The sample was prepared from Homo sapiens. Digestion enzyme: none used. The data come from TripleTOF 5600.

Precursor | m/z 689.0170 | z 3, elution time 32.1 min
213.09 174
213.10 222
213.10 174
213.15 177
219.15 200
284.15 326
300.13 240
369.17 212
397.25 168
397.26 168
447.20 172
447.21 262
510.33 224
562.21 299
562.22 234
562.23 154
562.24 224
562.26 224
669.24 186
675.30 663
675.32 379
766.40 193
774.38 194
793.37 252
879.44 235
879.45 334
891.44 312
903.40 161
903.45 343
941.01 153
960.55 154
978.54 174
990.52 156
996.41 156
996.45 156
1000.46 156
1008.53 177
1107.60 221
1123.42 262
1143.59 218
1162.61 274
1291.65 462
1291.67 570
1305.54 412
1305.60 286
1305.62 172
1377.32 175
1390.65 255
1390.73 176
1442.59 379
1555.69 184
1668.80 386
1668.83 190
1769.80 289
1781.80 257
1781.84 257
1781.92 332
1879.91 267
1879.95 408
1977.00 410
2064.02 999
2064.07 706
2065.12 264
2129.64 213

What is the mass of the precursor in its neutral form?
2064.029 Da. Working: subtract the proton mass 1.00728 from the m/z, then multiply by 3.

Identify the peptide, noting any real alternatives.
SPVLIIHGTEDEVIDFSHG 0.99

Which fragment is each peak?
213.10  y2
284.15  b3
300.13  y3
397.25  b4
447.20  y4
510.33  b5
562.23  y5
675.30  y6
774.38  y7
891.44  y16++
903.40  y8
941.01  y17++
1000.46  y9-H2O
1162.61  b11
1291.65  b12
1305.54  y12
1390.73  b13
1442.59  y13
1555.69  y14
1668.80  y15
1781.84  y16

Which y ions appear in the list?
y2, y3, y4, y5, y6, y7, y8, y12, y13, y14, y15, y16 and y17.

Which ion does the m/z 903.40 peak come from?
m/z: 903.40 | Ion: y8 | Description: the last 8 residues (EVIDFSHG), charge 1+

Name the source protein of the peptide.
Alpha/beta hydrolase domain-containing protein 17A (ABHD17A, Q96GS6), residues 245 to 263; it is shared, with other genes numbering 1.